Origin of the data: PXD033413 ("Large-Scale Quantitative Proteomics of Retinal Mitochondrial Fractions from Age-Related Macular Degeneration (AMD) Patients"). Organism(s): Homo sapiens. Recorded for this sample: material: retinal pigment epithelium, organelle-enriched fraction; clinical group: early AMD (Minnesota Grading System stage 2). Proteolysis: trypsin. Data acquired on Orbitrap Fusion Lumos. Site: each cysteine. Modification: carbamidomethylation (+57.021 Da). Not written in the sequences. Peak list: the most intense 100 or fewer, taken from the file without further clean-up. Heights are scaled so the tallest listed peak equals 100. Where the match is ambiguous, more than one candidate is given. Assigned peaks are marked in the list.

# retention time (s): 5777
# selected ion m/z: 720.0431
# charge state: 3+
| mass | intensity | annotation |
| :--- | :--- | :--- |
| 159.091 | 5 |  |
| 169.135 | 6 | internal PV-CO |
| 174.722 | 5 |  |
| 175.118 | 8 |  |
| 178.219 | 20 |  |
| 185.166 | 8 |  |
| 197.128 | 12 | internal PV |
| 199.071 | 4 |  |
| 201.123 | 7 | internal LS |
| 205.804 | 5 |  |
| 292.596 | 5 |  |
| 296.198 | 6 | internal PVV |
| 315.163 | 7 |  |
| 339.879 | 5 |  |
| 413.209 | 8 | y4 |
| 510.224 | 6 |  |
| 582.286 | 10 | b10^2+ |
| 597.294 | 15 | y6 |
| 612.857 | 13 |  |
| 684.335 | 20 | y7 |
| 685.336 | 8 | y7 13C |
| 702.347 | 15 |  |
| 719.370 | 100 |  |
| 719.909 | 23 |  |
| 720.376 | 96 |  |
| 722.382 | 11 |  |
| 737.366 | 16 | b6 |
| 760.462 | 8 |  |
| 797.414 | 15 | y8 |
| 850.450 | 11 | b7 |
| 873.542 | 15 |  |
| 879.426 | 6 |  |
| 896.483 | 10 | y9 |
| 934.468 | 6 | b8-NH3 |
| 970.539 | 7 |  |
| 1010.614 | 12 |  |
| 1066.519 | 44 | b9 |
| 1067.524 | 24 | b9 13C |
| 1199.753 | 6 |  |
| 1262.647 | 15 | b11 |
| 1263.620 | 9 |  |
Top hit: KFEQGFITDPVVLSPSHTVG
ID confidence: very likely
Mods: none; Elemental formula: C99H152N24O30; Monoisotopic mass: 2157.1106 Da; Mass error: -1.5 ppm; Explained intensity: 37%; Cleavages seen: 9 of 19; From protein: Inosine-5'-monophosphate dehydrogenase 1 (IMPDH1, P20839); Position in protein: 109-128; Taxon: Homo sapiens; Observed mass: 2157.107 Da; Termini: one end was not made by the enzyme; Residues whose order the peaks leave open: K1-F6, T8-D9, P15-S16, H17-G20